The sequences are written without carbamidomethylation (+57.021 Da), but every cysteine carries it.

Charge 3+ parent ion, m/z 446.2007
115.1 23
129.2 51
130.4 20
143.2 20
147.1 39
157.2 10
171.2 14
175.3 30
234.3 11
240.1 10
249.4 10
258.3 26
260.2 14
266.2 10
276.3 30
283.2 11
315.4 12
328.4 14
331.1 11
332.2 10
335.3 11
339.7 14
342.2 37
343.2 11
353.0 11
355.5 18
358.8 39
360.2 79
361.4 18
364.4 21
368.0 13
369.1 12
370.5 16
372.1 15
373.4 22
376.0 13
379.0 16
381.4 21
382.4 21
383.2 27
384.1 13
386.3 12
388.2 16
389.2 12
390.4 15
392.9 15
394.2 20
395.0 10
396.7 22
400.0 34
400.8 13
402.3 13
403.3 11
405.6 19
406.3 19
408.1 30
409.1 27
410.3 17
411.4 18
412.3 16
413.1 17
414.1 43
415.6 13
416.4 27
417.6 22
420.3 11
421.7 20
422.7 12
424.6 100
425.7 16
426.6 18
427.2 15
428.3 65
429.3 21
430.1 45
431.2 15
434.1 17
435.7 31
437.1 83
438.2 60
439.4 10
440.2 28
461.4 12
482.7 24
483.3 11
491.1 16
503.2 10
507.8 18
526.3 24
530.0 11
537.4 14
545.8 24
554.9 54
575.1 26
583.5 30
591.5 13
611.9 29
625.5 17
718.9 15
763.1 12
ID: GGGGGSSNSTHYQK (firm)
Calculated monoisotopic mass: 1335.5804 Da
Explained intensity: 12%
Bond coverage: 8 of 13
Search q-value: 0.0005
Precursor neutral mass: 1335.580 Da
Stretches of unproven order: S7-S9, H11-Q13
Assigned peaks: b2 115.1, y1 147.1, b9^2+ 331.1, y8^2+ 482.7, y9^2+ 526.3, y10^2+ 554.9, y4 575.1, y11^2+ 583.5, y12^2+ 611.9

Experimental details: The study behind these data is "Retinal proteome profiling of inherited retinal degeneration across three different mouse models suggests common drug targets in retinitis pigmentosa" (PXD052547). The sample analysed here came from Mus musculus. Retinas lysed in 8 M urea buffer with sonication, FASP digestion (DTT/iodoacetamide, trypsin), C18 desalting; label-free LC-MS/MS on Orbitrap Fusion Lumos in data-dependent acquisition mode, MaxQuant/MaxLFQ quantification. The sample: material: retina; genotype: RhoP23H/WT heterozygous; health: retinitis pigmentosa model (autosomal dominant). Proteins were subjected to digestion with trypsin. Tandem mass spectra were obtained on Orbitrap Fusion Lumos by means of HCD fragmentation. Expect fragment mass errors of up to 0.5 m/z.